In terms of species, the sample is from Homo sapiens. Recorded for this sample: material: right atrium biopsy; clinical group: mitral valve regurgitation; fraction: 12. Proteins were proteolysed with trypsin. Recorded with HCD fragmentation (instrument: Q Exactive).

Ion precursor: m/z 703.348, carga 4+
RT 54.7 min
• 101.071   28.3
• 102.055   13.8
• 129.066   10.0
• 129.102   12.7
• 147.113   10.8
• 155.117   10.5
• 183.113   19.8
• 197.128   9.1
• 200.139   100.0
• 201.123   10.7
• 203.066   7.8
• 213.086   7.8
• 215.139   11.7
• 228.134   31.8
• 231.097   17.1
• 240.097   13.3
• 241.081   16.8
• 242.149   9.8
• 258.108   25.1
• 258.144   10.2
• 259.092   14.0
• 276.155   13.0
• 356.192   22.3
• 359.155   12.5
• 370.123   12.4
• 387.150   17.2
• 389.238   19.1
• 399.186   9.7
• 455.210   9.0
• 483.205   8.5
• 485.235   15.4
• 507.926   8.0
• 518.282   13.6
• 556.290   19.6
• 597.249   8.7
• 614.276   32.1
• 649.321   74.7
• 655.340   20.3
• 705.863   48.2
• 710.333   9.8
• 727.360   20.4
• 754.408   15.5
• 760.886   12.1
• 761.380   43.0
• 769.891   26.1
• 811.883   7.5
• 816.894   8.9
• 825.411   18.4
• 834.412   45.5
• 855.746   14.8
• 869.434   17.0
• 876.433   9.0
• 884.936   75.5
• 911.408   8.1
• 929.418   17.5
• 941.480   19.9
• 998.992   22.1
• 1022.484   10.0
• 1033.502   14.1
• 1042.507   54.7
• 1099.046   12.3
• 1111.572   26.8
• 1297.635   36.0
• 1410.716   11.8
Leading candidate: NLQEEISDLTEQLGEGGKN(+0.98)VHELEK
Estimated confidence: very strong
Alternatives: none close
Formula: C118H192N32O47
Calculated mass: 2809.3618 Da
Explained intensity: 91%
Bond coverage: 20 of 24
Protein match: Myosin-6 (MYH6, P13533)
Residues: 1506-1530
Protein's organism: Homo sapiens
Measured neutral mass: 2809.363 Da
Order taken from the database: N1-L2, G14-E15, G16-K18
Interpreted peaks: imm(Q) = 101.071, imm(E) = 102.055, y1-H2O = 129.102, y1 = 147.113, internal IS-H2O = 183.113, internal LT-H2O = 197.128, a2 = 200.139, internal IS = 201.123, internal SD = 203.066, internal TE-H2O = 213.086, internal LT = 215.139, b2 = 228.134, internal TE = 231.097, internal QE-H2O = 240.097, internal EE-H2O = 241.081, internal LQ = 242.149, internal QE = 258.108, y2-H2O = 258.144, internal EE = 259.092, y2 = 276.155, b3 = 356.192, internal TEQ = 359.155, internal QEE = 387.150, y3 = 389.238, b4 = 485.235, y4 = 518.282, y10^2+ = 556.290, b5-NH3 = 597.249, b5 = 614.276, y12^2+ = 649.321, y5 = 655.340, y13^2+ = 705.863, b6-NH3 = 710.333, b6 = 727.360, y6 = 754.408, y14-H2O^2+ = 760.886, y14-NH3^2+ = 761.380, y14^2+ = 769.891, y15-H2O^2+ = 825.411, y15^2+ = 834.412, y7 = 869.434, y16^2+ = 884.936, b8-H2O = 911.408, b8 = 929.418, y17^2+ = 941.480, y18^2+ = 998.992, y19-H2O^2+ = 1033.502, b9 = 1042.507, y20^2+ = 1099.046, y10 = 1111.572, y12 = 1297.635, y13 = 1410.716